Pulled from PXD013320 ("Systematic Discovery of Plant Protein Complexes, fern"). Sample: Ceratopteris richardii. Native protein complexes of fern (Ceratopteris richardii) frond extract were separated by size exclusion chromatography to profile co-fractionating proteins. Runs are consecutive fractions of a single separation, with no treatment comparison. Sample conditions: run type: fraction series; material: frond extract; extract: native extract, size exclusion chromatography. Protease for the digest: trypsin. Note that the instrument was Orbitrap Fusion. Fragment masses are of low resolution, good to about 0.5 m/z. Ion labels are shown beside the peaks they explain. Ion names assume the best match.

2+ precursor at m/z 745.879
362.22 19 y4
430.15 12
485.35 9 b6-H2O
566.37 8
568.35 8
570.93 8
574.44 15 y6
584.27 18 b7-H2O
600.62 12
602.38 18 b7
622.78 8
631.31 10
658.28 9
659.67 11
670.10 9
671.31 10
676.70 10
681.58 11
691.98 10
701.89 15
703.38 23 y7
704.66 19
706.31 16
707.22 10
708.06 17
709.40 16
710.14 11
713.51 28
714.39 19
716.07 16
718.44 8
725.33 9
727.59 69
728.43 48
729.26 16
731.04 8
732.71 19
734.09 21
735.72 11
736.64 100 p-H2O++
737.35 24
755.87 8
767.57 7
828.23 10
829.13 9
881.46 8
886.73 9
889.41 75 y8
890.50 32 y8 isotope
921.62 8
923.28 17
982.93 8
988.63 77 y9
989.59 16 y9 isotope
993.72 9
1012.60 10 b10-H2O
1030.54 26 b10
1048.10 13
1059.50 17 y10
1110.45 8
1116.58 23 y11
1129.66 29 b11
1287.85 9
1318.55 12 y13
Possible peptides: {"ATSDGAVWEIVSAGK": 0.99}
Monoisotopic mass: 1489.7413 Da; Explained intensity: 44%; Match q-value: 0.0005; Species: Ceratopteris richardii